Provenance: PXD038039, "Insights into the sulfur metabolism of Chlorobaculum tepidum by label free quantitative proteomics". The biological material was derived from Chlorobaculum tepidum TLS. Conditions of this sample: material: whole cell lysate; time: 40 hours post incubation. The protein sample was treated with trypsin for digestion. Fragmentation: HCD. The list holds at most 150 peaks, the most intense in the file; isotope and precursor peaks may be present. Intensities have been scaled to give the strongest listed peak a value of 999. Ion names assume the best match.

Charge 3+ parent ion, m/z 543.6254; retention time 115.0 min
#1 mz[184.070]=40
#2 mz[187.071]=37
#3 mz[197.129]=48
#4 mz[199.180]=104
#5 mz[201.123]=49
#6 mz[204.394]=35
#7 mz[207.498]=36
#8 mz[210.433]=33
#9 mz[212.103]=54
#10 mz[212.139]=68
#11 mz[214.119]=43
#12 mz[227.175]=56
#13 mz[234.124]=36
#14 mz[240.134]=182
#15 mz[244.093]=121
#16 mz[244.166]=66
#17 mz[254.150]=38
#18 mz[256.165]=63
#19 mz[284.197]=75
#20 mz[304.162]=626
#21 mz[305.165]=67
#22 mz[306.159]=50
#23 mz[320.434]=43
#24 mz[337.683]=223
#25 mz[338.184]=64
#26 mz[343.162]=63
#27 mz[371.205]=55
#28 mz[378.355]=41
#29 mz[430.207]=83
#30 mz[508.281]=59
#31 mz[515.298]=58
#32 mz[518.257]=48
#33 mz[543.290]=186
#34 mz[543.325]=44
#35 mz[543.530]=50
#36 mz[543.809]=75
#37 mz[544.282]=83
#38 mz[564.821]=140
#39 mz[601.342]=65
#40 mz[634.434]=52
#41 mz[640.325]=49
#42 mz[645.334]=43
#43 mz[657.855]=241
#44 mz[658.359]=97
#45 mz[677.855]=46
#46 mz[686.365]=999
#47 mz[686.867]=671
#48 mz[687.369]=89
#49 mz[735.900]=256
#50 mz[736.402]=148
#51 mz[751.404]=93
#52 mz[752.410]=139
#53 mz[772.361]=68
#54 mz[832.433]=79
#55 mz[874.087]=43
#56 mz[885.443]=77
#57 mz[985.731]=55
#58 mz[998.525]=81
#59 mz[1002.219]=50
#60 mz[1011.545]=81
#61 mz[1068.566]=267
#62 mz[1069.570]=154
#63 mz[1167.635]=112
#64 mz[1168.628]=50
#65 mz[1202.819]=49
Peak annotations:
- 187.07: internal GE
- 199.18: internal IL-CO
- 201.12: internal TV
- 214.12: internal VGG
- 227.18: internal IL
- 240.13: b3-H2O
- 244.09: internal GGE
- 304.16: y2
- 305.17: y2 isotope
- 337.68: y5++
- 338.18: y5++ isotope
- 343.16: internal VGGE
- 371.21: internal DVR
- 508.28: y8++
- 564.82: y9++
- 657.86: y11++
- 658.36: y11++ isotope
- 677.86: y12-NH3++
- 686.37: y12++
- 686.87: y12++ isotope
- 687.37: y12++ 2nd isotope
- 735.90: y13++
- 736.40: y13++ isotope
- 772.36: y6-NH3
- 885.44: y7-NH3
- 998.53: y8-NH3
Call: GTVGGEILLDVRDER
Confidence: 99%
Calculated monoisotopic mass: 1627.8529 Da | Intensity explained: 63% | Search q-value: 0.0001 | From protein: Anthranilate synthase component 1 (trpE, Q8KCH3) | Species: Chlorobaculum tepidum | Measured neutral mass: 1627.854 Da | Order not shown by the fragments: G1-T2, G5-E6, L8-D10, V11-D13, E14-R15